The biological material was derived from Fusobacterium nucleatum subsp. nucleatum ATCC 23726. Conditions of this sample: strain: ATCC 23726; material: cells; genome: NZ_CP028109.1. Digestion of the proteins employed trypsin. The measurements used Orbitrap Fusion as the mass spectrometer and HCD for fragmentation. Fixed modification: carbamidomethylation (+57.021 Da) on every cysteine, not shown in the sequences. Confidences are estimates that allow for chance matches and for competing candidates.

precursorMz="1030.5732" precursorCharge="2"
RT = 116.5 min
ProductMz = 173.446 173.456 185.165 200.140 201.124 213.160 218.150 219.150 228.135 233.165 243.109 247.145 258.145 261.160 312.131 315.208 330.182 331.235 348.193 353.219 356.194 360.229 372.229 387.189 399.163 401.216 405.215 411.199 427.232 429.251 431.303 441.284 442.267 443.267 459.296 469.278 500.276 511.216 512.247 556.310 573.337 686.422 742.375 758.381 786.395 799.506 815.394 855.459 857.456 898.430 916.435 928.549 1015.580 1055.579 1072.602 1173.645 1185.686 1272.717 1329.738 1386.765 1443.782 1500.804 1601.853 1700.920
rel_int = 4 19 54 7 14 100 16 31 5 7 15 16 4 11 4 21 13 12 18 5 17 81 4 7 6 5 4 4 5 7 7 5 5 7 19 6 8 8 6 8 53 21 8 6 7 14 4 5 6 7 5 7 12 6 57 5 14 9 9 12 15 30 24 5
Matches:
1. VIFVTGGGGSIGSELINQIAK	0.99
Theoretical neutral mass: 2059.1314 Da
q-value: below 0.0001
Protein: Polysaccharide biosynthesis protein (cap5D, D5RFH5)
Location: 281-301
Organism: Fusobacterium nucleatum
Order taken from the database: V1-I2, A20-K21
Peaks accounted for: a_2 at 185.165 | y_2-H2O at 200.140 | y_2-NH3 at 201.124 | b_2 at 213.160 | y_2 at 218.150 | internal FV-CO at 219.150 | internal IN at 228.135 | internal IF-CO at 233.165 | internal NQ at 243.109 | internal FV at 247.145 | internal VTG at 258.145 | internal IF at 261.160 | internal FVT-H2O at 330.182 | y_3 at 331.235 | internal FVT at 348.193 | internal INQ at 356.194 | b_3 at 360.229 | internal IGSE at 387.189 | internal FVTG at 405.215 | internal NQIA at 427.232 | a_4 at 431.303 | b_4-H2O at 441.284 | y_4-NH3 at 442.267 | b_4 at 459.296 | internal LINQ at 469.278 | y_5-NH3 at 556.310 | y_5 at 573.337 | y_6 at 686.422 | y_7 at 799.506 | b_10-H2O at 857.456 | y_8 at 928.549 | y_9 at 1015.580 | y_10-NH3 at 1055.579 | y_10 at 1072.602 | y_11 at 1185.686 | y_12 at 1272.717 | y_13 at 1329.738 | y_14 at 1386.765 | y_15 at 1443.782 | y_16 at 1500.804 | b_17 at 1601.853 | y_18 at 1700.920